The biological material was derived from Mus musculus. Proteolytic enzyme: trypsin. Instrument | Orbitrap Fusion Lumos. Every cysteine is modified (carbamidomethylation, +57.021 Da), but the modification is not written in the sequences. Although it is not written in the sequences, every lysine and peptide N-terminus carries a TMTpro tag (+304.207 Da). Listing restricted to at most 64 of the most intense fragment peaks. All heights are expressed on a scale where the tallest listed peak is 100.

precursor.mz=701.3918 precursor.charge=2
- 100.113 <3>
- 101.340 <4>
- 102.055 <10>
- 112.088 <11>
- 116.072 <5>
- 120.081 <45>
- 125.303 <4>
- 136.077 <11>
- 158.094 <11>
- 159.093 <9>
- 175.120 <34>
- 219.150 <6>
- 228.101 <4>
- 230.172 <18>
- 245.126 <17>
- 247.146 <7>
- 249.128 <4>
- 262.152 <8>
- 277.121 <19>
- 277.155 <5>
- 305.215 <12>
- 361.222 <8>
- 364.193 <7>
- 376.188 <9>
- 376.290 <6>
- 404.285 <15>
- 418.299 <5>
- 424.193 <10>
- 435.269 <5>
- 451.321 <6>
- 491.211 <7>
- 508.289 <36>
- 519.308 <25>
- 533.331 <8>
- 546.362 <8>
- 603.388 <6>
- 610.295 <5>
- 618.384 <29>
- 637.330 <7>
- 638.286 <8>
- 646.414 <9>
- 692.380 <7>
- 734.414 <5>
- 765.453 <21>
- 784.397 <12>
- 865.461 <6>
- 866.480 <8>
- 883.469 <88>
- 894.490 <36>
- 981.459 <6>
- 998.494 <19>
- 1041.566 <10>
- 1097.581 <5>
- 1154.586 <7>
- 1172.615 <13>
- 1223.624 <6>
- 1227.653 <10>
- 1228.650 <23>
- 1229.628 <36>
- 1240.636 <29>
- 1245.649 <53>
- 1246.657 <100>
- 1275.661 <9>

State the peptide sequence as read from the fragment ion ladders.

Precursor (2+) at m/z 701.3918: neutral mass 1400.769 Da.

The y ladder begins at 19.018 (water plus a proton) and is read from the C-terminus:
y1 175.120: +156.102 = R
y2 262.152: +87.032 = S
y3 361.222: +99.070 = V
y4 508.289: +147.067 = F
y5 637.330: +129.041 = E
y6 784.397: +147.067 = F
y7 883.469: +99.072 = V
y8 998.494: +115.025 = D
Between the last y ion and the whole peptide (MH+): 403.28 = V with the terminal +304.21

Here is the b series, read from the N-terminus and starting from a proton (1.007):
b1 404.285: +403.278 = V with the terminal +304.21
b2 519.308: +115.023 = D
b3 618.384: +99.076 = V
b4 765.453: +147.069 = F
b5 894.490: +129.037 = E
b6 1041.566: +147.076 = F
b? 1227.653: +186.087 = a gap that may be W, or S + V (this step gives no order)
MH+ less water exceeds the last b ion by 156.11, corresponding to R

VDVFEFVSR matches; calculated mass 1400.762 Da.

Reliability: secure, 99%
Assigned peaks:
102.055: E immonium
112.088: R-NH3 immonium
120.081: F immonium
158.094: y1-NH3
175.120: y1
219.150: int(VF-CO)
245.126: y2-NH3
247.146: int(VF)
262.152: y2
277.121: int(FE)
305.215: intact tag
361.222: y3
376.188: int(VFE)
376.290: a1
404.285: b1
508.289: y4
519.308: b2
618.384: b3
637.330: y5
692.380: precursor-H2O++
765.453: b4
784.397: y6
865.461: y7-H2O
883.469: y7
894.490: b5
981.459: y8-NH3
998.494: y8
1041.566: b6
1227.653: b8